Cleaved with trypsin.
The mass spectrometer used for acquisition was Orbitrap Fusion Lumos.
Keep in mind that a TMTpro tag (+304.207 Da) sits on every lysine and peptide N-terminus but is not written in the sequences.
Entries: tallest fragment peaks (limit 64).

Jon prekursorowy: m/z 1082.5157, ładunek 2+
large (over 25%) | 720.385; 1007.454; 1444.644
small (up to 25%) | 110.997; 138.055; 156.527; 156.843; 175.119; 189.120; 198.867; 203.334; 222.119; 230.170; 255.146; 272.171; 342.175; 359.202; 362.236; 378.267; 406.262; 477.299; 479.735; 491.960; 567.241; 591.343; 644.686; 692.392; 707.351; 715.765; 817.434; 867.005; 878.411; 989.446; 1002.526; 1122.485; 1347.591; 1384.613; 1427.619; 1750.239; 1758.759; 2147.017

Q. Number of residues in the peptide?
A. Residue count: 17.

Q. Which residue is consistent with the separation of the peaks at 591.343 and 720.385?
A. The gap is 129.042, which matches glutamate (E), residue mass 129.043.

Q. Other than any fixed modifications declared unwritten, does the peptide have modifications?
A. No, nothing to report.

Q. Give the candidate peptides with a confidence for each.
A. TANEPPQDEGNSFNSPR
Confidence: 99%

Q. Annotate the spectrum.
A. 1444.644: y13; 1007.454: y9; 720.385: b4; 878.411: y8; 406.262: b1; 591.343: b3; 692.392: a4; 1347.591: y12; 272.171: y2; 1427.619: y13-NH3; 477.299: b2; 1122.485: y10; 817.434: b5; 1758.759: y16; 378.267: a1; 175.119: y1; 255.146: y2-NH3; 989.446: y9-H2O; 707.351: y6; 567.241: int PPQDE; 359.202: y3; 342.175: y3-NH3

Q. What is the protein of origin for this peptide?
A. Eukaryotic translation initiation factor 3 subunit D (Eif3d, O70194), residues 294 to 310.

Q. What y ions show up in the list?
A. y1, y2, y3, y6, y8, y9, y10, y12, y13 and y16.

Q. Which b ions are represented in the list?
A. b1, b2, b3, b4 and b5.

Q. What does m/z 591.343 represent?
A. The ion b3 gives the peak at m/z 591.343; it corresponds to the first 3 residues (TAN), charge 1+.